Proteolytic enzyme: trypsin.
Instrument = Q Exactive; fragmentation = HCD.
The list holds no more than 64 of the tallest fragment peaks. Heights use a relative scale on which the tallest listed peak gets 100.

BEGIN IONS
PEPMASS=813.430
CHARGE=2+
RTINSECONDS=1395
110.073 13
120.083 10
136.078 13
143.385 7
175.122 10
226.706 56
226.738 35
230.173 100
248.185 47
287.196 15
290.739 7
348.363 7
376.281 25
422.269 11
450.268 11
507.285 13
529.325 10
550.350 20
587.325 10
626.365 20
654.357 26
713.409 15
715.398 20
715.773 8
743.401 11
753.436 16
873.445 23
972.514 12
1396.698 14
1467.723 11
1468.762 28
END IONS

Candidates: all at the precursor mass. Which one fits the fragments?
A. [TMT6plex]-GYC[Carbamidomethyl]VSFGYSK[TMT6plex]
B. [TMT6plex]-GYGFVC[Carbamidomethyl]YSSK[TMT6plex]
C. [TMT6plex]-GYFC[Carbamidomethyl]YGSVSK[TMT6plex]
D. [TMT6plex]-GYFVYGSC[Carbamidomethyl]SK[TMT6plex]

Best fit: B
Matched b and y ions: 4 for A, 10 for B, 3 for C and 3 for D.

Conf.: 0.99
Assignments: {"120.08": "imm. F", "136.08": "imm. Y", "230.17": "whole tag", "287.20": "b1", "376.28": "y1", "422.27": "a2", "450.27": "b2", "507.29": "b3", "550.35": "y3", "626.37": "a4", "654.36": "b4", "713.41": "y4", "753.44": "b5", "873.45": "y5", "972.51": "y6"}